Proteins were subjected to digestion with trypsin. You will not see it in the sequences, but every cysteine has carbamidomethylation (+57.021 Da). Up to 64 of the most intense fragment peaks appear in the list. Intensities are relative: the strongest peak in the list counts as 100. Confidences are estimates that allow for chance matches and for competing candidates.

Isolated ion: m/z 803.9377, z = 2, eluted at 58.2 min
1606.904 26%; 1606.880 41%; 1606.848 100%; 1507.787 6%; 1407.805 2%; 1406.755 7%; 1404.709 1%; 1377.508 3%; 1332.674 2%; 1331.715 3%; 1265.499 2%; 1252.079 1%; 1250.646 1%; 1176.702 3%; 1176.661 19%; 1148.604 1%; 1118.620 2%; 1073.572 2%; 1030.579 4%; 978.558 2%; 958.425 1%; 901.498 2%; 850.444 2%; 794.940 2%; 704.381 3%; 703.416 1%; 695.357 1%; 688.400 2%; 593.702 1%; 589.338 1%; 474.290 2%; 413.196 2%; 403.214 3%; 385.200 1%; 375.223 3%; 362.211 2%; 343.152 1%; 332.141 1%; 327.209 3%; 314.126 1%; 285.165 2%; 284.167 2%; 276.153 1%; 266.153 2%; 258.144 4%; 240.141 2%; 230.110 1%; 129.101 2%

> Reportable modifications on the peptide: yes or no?
None.

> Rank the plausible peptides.
  VTTEPTKFTLNVEK | confident, 99%

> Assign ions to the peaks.
129.101 y1-H2O; 258.144 y2-H2O; 276.153 y2; 375.223 y3; 413.196 b4-H2O; 695.357 y12-NH3 2+; 794.940 p-H2O 2+; 978.558 y8; 1118.620 b10; 1176.661 y10; 1331.715 b12; 1406.755 y12; 1507.787 y13

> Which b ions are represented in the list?
b10 and b12.

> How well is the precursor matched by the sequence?
By calculation the m/z is 803.9380, which means an error of -0.3 ppm.